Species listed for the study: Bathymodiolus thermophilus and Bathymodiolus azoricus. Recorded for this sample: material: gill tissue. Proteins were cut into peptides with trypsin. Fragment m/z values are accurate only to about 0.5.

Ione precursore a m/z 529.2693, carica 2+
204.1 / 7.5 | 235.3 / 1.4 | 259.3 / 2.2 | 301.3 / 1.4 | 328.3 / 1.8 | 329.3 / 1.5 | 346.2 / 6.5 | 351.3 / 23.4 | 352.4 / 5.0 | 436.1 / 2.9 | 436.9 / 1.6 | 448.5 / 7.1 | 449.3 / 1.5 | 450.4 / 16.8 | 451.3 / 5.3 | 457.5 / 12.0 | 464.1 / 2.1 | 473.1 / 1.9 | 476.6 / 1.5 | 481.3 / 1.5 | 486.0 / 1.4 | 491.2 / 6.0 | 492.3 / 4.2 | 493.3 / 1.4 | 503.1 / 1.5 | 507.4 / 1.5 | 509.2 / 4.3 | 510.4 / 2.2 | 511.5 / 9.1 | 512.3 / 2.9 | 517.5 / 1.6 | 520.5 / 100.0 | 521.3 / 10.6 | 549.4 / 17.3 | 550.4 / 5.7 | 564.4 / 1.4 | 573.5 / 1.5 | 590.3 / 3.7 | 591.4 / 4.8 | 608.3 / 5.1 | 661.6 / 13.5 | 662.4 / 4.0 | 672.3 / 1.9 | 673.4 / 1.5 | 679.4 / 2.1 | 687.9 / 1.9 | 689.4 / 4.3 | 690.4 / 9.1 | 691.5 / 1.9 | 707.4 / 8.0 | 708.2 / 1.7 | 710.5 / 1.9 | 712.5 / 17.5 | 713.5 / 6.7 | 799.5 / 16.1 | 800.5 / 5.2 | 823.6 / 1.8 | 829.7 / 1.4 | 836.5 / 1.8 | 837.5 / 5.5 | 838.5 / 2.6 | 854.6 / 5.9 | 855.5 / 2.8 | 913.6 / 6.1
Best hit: SGNSYVVFGK (99%)
Chemical formula: C48H72N12O15
Calculated mass: 1056.5240 Da
Precursor mass error: +0.0 ppm
Matched intensity: 77%
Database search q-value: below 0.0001
Annotation: 520.5 parent-18^2+ | 351.3 y3 | 712.5 y6 | 549.4 y5 | 450.4 y4 | 799.5 y7 | 457.5 y8^2+ | 690.4 b7-17 | 707.4 b7 | 204.1 y2 | 713.5 y6 isotope | 346.2 b4 | 913.6 y8 | 491.2 b5-18 | 854.6 b8 | 550.4 y5 isotope | 837.5 b8-17 | 451.3 y4 isotope | 800.5 y7 isotope | 608.3 b6 | 352.4 y3 isotope | 591.4 b6-17 | 689.4 b7-18 | 509.2 b5 | 590.3 b6-18 | 855.5 b8 isotope | 838.5 b8-17 isotope | 259.3 b3 | 679.4 a7 | 691.5 b7-17 isotope | 708.2 b7 isotope